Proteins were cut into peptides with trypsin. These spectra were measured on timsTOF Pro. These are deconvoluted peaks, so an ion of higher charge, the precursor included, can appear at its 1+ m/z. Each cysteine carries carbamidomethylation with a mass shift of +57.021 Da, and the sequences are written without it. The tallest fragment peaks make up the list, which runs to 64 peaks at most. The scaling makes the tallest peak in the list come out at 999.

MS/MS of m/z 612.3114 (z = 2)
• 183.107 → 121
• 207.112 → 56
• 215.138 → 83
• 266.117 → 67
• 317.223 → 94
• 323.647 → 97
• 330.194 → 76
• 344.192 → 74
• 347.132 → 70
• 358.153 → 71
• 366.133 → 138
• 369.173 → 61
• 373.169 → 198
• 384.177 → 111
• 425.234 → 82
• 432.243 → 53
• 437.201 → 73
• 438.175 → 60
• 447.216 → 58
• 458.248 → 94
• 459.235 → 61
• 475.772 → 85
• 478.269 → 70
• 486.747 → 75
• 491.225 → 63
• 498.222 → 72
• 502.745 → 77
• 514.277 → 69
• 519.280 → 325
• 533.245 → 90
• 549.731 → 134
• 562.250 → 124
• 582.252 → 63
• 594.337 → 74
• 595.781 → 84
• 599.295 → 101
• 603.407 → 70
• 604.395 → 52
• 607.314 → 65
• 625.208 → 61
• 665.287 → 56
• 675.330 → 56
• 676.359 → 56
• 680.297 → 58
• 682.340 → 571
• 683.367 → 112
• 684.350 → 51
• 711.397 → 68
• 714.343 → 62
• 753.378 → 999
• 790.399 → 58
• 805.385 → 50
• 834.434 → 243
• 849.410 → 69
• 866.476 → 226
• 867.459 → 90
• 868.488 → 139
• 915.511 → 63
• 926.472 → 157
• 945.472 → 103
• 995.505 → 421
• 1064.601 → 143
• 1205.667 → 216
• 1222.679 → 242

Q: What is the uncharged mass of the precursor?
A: 1222.608 Da, i.e. (m/z − 1.00728) × 2.

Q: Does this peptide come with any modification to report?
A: No, none to report.

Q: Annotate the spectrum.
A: 317.223 [y3], 366.133 [internal-YSD], 373.169 [internal-SDVA], 432.243 [y4], 519.280 [y5], 682.340 [y6], 753.378 [y7], 866.476 [y8], 995.505 [y9]

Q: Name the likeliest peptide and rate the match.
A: EVEIAYSDVAK
Probability correct: 0.99